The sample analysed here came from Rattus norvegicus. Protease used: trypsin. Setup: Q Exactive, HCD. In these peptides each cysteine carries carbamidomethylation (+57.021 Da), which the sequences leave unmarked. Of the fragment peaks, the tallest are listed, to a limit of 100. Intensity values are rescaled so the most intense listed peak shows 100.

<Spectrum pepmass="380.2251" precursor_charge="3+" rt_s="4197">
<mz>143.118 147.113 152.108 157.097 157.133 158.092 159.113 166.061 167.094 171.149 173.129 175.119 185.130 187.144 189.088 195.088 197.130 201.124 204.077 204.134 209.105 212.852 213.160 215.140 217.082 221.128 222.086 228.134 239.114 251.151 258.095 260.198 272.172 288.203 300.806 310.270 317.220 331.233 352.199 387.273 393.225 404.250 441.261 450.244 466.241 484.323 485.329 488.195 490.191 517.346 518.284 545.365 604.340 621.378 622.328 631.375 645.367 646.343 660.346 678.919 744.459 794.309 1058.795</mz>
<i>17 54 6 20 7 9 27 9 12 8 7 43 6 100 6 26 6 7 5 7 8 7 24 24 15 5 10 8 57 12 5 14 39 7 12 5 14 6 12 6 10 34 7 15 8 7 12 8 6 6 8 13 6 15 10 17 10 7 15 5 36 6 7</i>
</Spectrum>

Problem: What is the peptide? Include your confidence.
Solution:
#1 GVTHLNISGLK | 99%

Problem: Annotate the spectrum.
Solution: 147.11 = y1; 260.20 = y2; 317.22 = y3; 159.11 = y3++; 404.25 = y4; 631.38 = y6; 744.46 = y7; 441.26 = y8++; 157.10 = b2; 622.33 = b6; 352.20 = internal THL; 466.24 = internal THLN

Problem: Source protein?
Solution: Prolow-density lipoprotein receptor-related protein 1 (Lrp1, G3V928), residues 3949 to 3959.